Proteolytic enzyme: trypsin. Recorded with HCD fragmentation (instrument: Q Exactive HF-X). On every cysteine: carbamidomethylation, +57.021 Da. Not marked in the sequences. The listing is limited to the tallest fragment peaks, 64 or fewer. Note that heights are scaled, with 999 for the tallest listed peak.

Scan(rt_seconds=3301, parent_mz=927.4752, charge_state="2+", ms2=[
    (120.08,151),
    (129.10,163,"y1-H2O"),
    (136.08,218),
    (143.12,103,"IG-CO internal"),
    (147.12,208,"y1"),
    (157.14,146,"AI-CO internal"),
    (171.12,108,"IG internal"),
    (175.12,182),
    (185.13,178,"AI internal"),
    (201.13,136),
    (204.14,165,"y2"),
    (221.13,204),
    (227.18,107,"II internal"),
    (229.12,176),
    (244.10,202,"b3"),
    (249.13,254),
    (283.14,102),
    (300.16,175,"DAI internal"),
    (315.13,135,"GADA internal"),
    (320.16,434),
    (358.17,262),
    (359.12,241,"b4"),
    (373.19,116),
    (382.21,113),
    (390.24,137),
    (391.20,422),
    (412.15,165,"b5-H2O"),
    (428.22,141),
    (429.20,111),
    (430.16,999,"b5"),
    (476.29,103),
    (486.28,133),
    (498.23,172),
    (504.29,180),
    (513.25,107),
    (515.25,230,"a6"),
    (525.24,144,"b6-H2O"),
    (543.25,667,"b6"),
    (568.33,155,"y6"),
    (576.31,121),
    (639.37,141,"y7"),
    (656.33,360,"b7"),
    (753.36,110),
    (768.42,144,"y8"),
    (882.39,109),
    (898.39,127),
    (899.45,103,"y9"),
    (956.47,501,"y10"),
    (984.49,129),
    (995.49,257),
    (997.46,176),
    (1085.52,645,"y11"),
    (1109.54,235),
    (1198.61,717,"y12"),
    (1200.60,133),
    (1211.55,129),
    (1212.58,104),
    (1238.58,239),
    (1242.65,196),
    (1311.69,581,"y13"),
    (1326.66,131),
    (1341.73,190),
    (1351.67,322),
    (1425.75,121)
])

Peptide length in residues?
It has 19 residues.

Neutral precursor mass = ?
M = (m/z − 1.00728) × 2 = 1852.936 Da.

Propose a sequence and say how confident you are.
DGADAIIIEGMEAGGHIGK [90%]